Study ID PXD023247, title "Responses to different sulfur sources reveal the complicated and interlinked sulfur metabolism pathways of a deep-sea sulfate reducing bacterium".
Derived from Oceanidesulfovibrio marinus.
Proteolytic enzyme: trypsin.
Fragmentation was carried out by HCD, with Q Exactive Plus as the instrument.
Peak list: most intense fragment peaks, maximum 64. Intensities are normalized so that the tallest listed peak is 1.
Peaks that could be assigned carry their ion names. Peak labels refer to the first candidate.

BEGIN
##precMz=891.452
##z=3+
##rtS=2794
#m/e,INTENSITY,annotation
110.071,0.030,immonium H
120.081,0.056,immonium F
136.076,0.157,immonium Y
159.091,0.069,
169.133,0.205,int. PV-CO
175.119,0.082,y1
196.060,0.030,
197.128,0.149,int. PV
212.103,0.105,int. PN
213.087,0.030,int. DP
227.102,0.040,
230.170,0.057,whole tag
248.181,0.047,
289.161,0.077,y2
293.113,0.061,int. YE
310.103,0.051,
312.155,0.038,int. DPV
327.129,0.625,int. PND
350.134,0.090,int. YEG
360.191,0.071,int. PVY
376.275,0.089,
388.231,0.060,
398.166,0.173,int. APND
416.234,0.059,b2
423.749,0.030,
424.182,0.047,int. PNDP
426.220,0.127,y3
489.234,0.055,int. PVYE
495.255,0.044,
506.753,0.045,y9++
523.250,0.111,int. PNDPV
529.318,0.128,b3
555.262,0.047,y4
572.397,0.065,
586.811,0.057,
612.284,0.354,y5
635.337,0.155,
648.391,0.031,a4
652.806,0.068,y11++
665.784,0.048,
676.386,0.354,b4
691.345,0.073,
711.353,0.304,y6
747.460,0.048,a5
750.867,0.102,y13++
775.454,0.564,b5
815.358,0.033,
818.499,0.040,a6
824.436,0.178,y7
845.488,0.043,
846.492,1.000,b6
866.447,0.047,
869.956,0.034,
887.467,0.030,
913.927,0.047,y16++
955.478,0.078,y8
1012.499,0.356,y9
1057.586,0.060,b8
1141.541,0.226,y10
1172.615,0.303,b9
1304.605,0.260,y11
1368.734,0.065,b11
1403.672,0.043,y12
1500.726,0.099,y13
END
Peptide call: [TMT6plex]-GELFVAPNDPVYEGMIVGEHNR
Estimated confidence: firm
Explained intensity: 87%; Bond coverage: 19 of 21; From protein: Large ribosomal subunit assembly factor BipA (typA, A0A6P1ZH34); Species: Oceanidesulfovibrio marinus; Neutral mass: 2671.334 Da; Order not fixed by the main ion series: G1-E2, P7-N8